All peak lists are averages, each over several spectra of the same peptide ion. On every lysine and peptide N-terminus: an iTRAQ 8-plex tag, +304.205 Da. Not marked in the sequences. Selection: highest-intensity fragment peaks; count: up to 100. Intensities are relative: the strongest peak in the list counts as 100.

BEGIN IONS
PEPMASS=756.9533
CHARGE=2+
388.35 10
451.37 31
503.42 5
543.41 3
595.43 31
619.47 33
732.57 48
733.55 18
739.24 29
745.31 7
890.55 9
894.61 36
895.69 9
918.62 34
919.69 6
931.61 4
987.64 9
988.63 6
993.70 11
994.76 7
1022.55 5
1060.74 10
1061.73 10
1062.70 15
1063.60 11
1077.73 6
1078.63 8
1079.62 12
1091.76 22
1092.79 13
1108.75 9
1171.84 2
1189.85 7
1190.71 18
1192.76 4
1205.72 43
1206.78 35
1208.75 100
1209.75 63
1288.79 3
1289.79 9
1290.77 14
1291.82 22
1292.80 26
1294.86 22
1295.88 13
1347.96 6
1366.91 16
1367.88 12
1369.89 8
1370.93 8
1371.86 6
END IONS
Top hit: TNVIWSGK
ID confidence: almost certain, 98%
Theoretical neutral mass: 1511.8921 Da
Intensity explained: 33%
Organism: Arabidopsis thaliana
Order not shown by the fragments: T1-N2, S6-G7
Ions assigned: 451.37 y1; 595.43 y3; 894.61 y5; 993.70 y6; 619.47 b3; 732.57 b4; 918.62 b5; 1062.70 b7; 503.42 b2-NH3; 987.64 b6-H2O; 733.55 b4 iso1; 895.69 y5 iso1; 919.69 b5 iso1; 994.76 y6 iso1; 1063.60 b7 iso1

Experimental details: The sample comes from Arabidopsis thaliana. These are CID spectra. Fragments were measured at unit resolution, so match them within 0.5 m/z.